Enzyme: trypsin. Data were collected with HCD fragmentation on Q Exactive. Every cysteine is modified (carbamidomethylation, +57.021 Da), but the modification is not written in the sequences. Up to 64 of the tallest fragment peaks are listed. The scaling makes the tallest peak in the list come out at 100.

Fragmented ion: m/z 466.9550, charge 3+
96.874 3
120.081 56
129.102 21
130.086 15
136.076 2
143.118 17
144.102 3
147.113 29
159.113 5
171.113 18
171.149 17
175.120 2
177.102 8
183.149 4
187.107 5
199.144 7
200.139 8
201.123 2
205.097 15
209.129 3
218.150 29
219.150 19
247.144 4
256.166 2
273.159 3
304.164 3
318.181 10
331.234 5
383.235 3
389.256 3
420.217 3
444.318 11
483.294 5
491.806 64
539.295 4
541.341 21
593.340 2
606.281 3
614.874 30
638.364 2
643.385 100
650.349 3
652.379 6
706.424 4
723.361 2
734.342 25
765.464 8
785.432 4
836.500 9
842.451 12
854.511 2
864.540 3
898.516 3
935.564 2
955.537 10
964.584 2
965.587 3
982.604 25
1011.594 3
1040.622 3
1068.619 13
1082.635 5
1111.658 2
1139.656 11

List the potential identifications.
LGFVPLRGDILAK (prob. 99%)

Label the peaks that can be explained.
147.113 y1; 218.150 y2; 331.234 y3; 444.318 y4; 982.604 y9; 491.806 y9(2+); 541.341 y10(2+); 614.874 y11(2+); 643.385 y12(2+); 171.113 b2; 318.181 b3; 955.537 b9; 1068.619 b10; 129.102 y1-H2O; 130.086 y1-NH3; 200.139 y2-H2O; 201.123 y2-NH3; 965.587 y9-NH3; 483.294 y9-NH3(2+); 143.118 a2; 1040.622 a10; 177.102 internal GF-CO; 205.097 internal GF; 219.150 internal FV-CO; 247.144 internal FV; 304.164 internal GFV; 539.295 internal PLRGD; 652.379 internal PLRGDI; 120.081 Imm-F

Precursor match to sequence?
By calculation the m/z is 466.9538, which means an error of +2.6 ppm.

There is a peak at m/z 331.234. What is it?
The peak at m/z 331.234 is the ion y3, which here means the last 3 residues (LAK), charge 1+.